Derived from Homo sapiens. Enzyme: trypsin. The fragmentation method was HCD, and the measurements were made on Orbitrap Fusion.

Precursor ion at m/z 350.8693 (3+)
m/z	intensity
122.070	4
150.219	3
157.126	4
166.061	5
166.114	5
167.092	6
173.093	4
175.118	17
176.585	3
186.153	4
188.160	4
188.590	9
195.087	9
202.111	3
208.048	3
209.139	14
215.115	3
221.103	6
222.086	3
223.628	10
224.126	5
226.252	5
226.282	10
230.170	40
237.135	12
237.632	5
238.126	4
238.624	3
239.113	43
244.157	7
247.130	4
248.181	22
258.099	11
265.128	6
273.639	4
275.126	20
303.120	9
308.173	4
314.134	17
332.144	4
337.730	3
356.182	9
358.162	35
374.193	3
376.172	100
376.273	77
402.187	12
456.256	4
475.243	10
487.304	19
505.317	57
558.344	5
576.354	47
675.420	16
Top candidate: THHVAEK(tmt) - 95%
PTMs: a TMT 6/10/11-plex tag on K7
Chemical formula: C43[13C]4H76N13[15N]O13
Calculated monoisotopic mass: 1049.5821 Da
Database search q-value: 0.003
Source protein: WD repeat-containing protein 62 (WDR62, O43379)
Protein positions: 622-628
Species: Homo sapiens
Observed mass: 1049.586 Da
Residues whose order the peaks leave open: T1-H2
Fragment assignments: b3++ = 188.590, internal HV-CO = 209.139, b2-H2O+ = 221.103, whole tag = 230.170, internal HV = 237.135, b4++ = 238.126, b2+ = 239.113, y2-H2O++ = 244.157, internal HH-CO = 247.130, b5++ = 273.639, internal HH = 275.126, internal HVA = 308.173, b3-H2O+ = 358.162, internal HHV = 374.193, b3+ = 376.172, y1+ = 376.273, b4+ = 475.243, y2-H2O+ = 487.304, y2+ = 505.317, y3-H2O+ = 558.344, y3+ = 576.354, y4+ = 675.420